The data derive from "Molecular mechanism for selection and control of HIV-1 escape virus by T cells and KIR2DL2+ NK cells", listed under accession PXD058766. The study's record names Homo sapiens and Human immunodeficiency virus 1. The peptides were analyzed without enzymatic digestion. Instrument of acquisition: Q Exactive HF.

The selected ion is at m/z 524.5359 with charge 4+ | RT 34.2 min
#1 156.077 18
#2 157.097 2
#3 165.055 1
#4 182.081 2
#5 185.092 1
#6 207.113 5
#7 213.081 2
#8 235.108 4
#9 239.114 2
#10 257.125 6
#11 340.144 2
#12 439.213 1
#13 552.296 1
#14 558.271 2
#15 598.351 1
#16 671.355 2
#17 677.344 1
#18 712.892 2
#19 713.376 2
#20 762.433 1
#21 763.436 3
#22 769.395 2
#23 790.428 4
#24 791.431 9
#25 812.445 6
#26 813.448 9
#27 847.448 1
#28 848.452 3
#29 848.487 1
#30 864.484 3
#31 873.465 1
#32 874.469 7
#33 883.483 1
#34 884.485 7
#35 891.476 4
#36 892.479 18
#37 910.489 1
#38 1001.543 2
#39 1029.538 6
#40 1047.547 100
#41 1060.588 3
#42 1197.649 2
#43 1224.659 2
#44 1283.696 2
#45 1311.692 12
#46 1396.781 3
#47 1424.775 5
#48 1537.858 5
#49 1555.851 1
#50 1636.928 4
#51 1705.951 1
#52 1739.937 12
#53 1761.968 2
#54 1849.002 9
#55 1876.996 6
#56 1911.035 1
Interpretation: SPSKKGPLQHHNLLVCHVT, secure
Precursor error: -0.6 ppm
Intensity explained: 24%
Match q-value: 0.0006
Taxon: Homo sapiens
Residues the ladder does not order: S1-P2, S3-K4, K5-H10, V18-T19
Identified fragments: 558.271 [y5]; 671.355 [y6]; 848.452 [y15^2]; 1911.035 [y17]; 185.092 [b2]; 1060.588 [b10]; 1197.649 [b11]; 1311.692 [b12]; 1424.775 [b13]; 712.892 [b13^2]; 1537.858 [b14]; 1636.928 [b15]; 1739.937 [b16]; 1876.996 [b17]; 157.097 [a2]; 1283.696 [a12]; 1396.781 [a13]; 1849.002 [a17]